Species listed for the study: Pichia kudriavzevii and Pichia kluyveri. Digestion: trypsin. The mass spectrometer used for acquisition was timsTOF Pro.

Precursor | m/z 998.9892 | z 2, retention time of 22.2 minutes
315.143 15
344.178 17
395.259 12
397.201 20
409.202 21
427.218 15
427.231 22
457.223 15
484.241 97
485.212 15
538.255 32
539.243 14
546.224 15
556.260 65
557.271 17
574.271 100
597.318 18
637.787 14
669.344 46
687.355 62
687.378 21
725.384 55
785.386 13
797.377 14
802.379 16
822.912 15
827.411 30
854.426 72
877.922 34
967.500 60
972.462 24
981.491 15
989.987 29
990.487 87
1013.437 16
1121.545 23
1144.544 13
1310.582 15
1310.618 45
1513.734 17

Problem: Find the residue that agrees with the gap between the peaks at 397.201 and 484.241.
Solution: Measured gap 87.040 versus residue mass 87.032: a match to serine (S).

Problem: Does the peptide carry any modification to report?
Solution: No.

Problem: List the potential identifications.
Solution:
  ELTTEIDNNIEQISSYK	confident, 99%

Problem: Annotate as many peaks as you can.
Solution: y3 (397.201), y4 (484.241), y5 (597.318), y6 (725.384), y7 (854.426), y8 (967.500), y11 (1310.618), y14^2 (827.411), y15^2 (877.922), b3 (344.178), b5 (574.271), b6 (687.355), b7 (802.379), b13 (1513.734), b4-H2O (427.218), b5-H2O (556.260), b6-H2O (669.344), b9-NH3 (1013.437), prec-H2O^2 (989.987), prec-NH3^2 (990.487)

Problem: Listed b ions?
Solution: b3, b5, b6, b7 and b13.

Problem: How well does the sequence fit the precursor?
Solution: The calculated value is m/z 998.9891, and the resulting error is +0.1 ppm.

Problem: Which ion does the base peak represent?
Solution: Peak at m/z 574.271, assigned b5: the first 5 residues (ELTTE), charge 1+.

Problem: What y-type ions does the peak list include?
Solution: y3, y4, y5, y6, y7, y8, y11, y14 and y15.